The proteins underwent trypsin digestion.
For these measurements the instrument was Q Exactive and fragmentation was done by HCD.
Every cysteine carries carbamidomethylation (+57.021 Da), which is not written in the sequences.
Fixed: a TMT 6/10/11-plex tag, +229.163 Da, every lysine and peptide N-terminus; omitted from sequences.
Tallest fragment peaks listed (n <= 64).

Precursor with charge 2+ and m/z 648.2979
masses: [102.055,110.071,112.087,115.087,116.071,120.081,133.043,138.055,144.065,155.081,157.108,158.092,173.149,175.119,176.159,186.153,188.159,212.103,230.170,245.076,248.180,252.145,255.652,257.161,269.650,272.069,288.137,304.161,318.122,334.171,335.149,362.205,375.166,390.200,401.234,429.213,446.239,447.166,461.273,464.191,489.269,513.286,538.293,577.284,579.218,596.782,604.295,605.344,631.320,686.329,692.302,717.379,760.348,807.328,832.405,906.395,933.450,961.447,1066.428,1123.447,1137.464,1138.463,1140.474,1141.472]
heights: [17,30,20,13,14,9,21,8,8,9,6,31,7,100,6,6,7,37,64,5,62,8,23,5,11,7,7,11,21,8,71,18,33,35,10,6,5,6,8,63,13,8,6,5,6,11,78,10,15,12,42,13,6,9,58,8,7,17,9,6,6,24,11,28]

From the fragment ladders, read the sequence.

With m/z 648.2979 and charge 2+, the precursor has a neutral mass of 1294.581 Da.

Start at 19.018 (water plus a proton) and follow the y series from the C-terminus:
y1 175.119: +156.101 = R
y2 335.149: +160.030 = C(+57.02)
y3 464.191: +129.042 = E
y4 579.218: +115.027 = D
y5 692.302: +113.084 = L/I
y6 807.328: +115.026 = D
y7 906.395: +99.067 = V
Remainder from the last y ion to MH+: 389.19 = C(+57.02) with the terminal +229.16

The b ladder begins at 1.007 (a proton) and is read from the N-terminus:
b1 390.200: +389.193 = C(+57.02) with the terminal +229.16
b2 489.269: +99.069 = V
b3 604.295: +115.026 = D
b4 717.379: +113.084 = L/I
b5 832.405: +115.026 = D
b6 961.447: +129.042 = E
Between the last b ion and the whole peptide (MH+ - H2O): 316.13 = a gap that fits C(+57.02) + R (order open)

The sequence assigned to this spectrum is CVDIDECR, and its computed mass is 1294.585 Da. Caveat: nothing in these steps tells L from I.

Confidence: 0.99
Ion assignments: 102.055: immonium E, 112.087: immonium R-NH3, 133.043: immonium C(cam), 157.108: y1-H2O, 158.092: y1-NH3, 175.119: y1, 230.170: tag ion, 245.076: int DE, 318.122: y2-NH3, 335.149: y2, 362.205: a1, 390.200: b1, 447.166: y3-NH3, 461.273: a2, 464.191: y3, 489.269: b2, 579.218: y4, 604.295: b3, 692.302: y5, 717.379: b4, 807.328: y6, 832.405: b5, 906.395: y7, 933.450: a6, 961.447: b6